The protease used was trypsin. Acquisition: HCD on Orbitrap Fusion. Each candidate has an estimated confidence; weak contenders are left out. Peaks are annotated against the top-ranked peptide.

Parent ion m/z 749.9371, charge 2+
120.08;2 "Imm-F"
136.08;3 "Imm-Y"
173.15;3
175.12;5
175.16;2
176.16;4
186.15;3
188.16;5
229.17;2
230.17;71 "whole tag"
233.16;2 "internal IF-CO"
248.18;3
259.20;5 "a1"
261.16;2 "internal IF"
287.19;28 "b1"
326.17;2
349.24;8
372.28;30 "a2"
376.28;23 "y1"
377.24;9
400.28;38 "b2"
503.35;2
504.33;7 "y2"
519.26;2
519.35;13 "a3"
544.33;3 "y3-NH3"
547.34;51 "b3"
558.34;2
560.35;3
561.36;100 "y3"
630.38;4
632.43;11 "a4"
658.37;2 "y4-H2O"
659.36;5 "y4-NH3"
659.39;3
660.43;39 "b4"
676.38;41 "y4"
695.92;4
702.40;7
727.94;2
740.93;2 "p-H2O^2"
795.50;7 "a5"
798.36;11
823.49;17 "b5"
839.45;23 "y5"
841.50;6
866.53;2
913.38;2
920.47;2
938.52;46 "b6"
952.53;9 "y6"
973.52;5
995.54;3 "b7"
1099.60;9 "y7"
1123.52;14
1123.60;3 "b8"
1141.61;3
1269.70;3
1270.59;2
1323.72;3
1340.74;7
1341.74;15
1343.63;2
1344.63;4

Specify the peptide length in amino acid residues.
9 residues in total.

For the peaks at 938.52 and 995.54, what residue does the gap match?
The residue matching the gap of 57.02 is glycine (G), residue mass 57.02.

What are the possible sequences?
(tmt)-GIFLYDGQK(tmt) (confidence 0.99)

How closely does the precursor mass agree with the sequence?
Calculated m/z: 749.9371; error: 0.0 ppm.

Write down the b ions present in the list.
b1, b2, b3, b4, b5, b6, b7 and b8.